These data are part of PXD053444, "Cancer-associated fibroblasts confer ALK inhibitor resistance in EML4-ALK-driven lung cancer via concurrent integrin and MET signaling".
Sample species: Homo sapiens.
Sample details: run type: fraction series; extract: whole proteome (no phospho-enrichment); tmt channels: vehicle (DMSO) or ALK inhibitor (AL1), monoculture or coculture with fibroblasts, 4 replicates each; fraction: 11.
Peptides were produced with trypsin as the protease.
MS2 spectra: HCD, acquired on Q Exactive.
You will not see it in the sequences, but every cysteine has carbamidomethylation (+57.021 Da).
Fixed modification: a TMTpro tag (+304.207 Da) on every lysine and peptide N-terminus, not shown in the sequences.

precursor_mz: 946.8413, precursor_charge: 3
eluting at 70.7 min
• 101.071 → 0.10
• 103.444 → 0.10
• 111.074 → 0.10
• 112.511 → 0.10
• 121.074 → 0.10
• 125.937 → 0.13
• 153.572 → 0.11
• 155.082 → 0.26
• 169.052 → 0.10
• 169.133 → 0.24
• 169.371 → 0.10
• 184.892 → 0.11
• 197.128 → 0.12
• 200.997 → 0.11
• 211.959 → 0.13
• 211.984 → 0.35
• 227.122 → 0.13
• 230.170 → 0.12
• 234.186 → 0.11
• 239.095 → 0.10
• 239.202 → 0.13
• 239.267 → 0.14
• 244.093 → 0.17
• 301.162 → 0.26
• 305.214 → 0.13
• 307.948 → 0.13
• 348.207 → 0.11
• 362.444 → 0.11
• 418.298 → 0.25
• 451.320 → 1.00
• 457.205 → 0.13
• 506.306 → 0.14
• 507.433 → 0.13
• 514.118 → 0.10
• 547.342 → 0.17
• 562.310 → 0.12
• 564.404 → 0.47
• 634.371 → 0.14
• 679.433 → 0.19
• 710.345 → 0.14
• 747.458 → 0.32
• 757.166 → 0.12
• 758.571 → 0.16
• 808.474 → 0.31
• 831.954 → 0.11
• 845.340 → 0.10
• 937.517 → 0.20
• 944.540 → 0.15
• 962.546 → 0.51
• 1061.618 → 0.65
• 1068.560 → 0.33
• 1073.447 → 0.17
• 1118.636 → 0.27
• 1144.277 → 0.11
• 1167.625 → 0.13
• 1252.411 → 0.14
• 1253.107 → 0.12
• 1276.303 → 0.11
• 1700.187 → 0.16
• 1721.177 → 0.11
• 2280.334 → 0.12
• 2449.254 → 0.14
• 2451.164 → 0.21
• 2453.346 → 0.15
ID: LESLSQVGPVNENVMEEDLK (99%)
PTMs: only the fixed ones | Elemental formula: C110[13C]14H206N26[15N]4O42S | Monoisotopic mass: 2837.4978 Da | Precursor error: +1.5 ppm | Bonds covered: 14 of 19 | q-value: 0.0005 | Measured neutral mass: 2837.502 Da | Order taken from the database: S5-Q6, P9-N13
Annotation: 451.320 y1 +K; 564.404 y2 +L; 679.433 y3 +D; 808.474 y4 +E; 937.517 y5 +E; 1068.560 y6 +M; 1167.625 y7 +V; 418.298 b1 +L; 547.342 b2 +E; 634.371 b3 +S; 747.458 b4 +L; 962.546 b6 +SQ; 1061.618 b7 +V; 1118.636 b8 +G; 944.540 b6-H2O; 155.082 internal GP; 169.133 internal PV-CO; 197.128 internal PV; 244.093 internal NE; 457.205 internal VNEN; 101.071 immonium Q; 305.214 whole tag